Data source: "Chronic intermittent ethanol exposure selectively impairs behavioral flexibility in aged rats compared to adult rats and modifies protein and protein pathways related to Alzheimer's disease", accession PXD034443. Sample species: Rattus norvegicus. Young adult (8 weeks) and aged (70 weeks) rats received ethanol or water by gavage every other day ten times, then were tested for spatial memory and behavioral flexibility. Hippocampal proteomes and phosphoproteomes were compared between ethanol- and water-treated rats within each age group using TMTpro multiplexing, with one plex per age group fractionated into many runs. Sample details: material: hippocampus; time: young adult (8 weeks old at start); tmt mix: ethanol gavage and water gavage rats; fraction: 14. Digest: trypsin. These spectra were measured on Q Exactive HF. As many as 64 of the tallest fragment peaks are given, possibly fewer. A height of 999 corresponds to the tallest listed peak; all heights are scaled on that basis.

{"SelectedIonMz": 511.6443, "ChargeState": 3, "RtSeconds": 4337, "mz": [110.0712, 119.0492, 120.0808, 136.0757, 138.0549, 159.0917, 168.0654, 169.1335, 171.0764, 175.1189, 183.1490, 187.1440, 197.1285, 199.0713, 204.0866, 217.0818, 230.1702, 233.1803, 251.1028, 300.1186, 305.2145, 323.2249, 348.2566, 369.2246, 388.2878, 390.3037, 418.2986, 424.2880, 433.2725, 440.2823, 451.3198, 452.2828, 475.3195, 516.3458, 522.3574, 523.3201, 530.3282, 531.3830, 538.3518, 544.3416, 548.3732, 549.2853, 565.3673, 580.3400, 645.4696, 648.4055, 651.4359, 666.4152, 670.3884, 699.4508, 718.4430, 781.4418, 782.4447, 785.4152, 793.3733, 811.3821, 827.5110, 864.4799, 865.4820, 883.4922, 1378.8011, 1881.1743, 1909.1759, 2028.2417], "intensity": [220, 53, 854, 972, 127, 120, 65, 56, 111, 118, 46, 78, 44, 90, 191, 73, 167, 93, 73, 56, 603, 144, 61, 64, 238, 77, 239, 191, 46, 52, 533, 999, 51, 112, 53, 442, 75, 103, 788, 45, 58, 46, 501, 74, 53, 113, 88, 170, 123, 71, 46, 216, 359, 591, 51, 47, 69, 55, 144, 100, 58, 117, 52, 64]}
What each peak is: 451.3198 (y1); 538.3518 (y2); 651.4359 (y3); 452.2828 (b1); 565.3673 (b2); 666.4152 (b3); 781.4418 (b4); 648.4055 (b3-H2O); 864.4799 (b5-H2O); 424.2880 (a1); 120.0808 (immonium F); 305.2145 (tag ion)
Putative peptide: [+304.2071]-FITDTLSK[+304.2071] (confident, 99%)
Elemental formula: C58[13C]14H119N11[15N]4O20; Calculated mass: 1531.9107 Da; Matched intensity: 43%; Bonds covered: 7 of 7; Protein: DNA polymerase beta (Polb, P06766); Protein's organism: Rattus norvegicus; Residues the ladder does not order: none